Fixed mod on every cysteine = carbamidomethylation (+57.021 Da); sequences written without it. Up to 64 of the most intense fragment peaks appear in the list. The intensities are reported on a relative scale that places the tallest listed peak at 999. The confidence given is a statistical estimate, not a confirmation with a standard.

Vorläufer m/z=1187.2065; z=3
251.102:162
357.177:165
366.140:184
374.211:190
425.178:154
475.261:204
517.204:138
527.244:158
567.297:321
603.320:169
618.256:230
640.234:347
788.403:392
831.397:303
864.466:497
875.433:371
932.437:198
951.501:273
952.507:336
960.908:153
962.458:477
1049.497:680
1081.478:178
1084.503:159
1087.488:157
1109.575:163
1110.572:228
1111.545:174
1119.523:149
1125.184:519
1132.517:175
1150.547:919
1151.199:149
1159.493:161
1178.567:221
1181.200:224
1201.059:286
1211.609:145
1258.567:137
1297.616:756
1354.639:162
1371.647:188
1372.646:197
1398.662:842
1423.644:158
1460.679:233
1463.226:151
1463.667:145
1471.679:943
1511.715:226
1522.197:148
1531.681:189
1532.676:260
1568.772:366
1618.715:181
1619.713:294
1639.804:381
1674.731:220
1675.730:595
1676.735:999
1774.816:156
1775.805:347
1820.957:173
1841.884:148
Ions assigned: 357.18: b4; 374.21: y3; 475.26: y4; 517.20: b5; 603.32: y5; 618.26: b6; 788.40: y7; 875.43: y8; 932.44: y18++; 960.91: b19++; 962.46: y9; 1049.50: y10; 1081.48: b22++; 1087.49: y32+++; 1119.52: y22++; 1125.18: y33+++; 1150.55: y11; 1159.49: b12; 1181.20: p-H2O+++; 1201.06: y23++; 1258.57: y24++; 1297.62: y12; 1398.66: y13; 1471.68: y29++; 1522.20: y30++; 1531.68: b16-H2O; 1532.68: b16-NH3; 1568.77: y15; 1639.80: y16
Proposed sequence: ADIGCTPGSGKDYAGVFSDAGLTFTSSSGQQTAQR + a sodium ion in place of a proton (+21.982 Da) (site open) 0.90
Protein match: Complement C3 (C3, P01024)
Organism: Homo sapiens

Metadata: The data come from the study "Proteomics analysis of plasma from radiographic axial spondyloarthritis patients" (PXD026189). Sample origin: Homo sapiens. Sample details: material: depleted plasma; time: baseline; treatment: none (pre-treatment); clinical group: axial spondyloarthritis, non-responder. Digestion of the proteins employed trypsin. The spectra were recorded on Q Exactive HF.